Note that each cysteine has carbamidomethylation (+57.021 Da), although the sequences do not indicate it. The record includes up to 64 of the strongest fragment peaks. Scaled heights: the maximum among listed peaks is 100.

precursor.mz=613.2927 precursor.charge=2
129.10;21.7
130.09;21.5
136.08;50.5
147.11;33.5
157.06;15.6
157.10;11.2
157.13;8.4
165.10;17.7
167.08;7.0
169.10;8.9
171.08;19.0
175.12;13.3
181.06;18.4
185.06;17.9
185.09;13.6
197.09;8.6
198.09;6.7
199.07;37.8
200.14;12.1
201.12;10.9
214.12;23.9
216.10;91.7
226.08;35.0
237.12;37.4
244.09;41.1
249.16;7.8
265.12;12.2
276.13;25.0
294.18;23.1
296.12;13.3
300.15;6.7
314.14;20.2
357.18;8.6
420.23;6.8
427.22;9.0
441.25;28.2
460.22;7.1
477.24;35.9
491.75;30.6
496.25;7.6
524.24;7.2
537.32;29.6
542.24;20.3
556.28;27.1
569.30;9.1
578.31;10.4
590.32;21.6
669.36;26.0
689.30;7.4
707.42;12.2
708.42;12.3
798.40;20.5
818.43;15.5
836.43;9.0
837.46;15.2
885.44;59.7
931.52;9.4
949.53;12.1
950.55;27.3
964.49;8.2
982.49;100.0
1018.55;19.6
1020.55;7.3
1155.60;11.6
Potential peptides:
  NEPSEIDFFK [0.99]
Intensity explained: 50%
Precursor neutral mass: 1224.571 Da
Residues whose order the peaks leave open: N1-E2
Assignments:
- 147.11: y1
- 294.18: y2
- 441.25: y3
- 556.28: y4
- 669.36: y5
- 798.40: y6
- 885.44: y7
- 982.49: y8
- 491.75: y8++
- 244.09: b2
- 129.10: y1-H2O
- 130.09: y1-NH3
- 964.49: y8-H2O
- 226.08: b2-H2O
- 216.10: a2
- 157.10: int PS-CO
- 167.08: int PS-H2O
- 185.09: int PS
- 296.12: int EPS-H2O
- 314.14: int EPS
- 427.22: int PSEI
- 542.24: int PSEID
Probable co-eluting peptide: VNIQDIHSIEVLGGSTR (3+, m/z 613.33): y1 175.12, b2 214.12, y5 477.24, y6 590.32, y9 931.52, y10 1018.55, b9 1020.55

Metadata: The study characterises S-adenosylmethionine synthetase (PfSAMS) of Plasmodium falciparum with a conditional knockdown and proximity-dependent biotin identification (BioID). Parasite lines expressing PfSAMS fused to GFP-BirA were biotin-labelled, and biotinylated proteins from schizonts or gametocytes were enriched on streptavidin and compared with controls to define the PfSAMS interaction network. Experimental condition: organism: Plasmodium falciparum; strain: NF54; extract: streptavidin pull-down of biotinylated proteins; method: nanoLC-MS/MS Orbitrap Exploris 480 DDA positive mode. The enzyme used for digestion was trypsin. Fragmentation by HCD.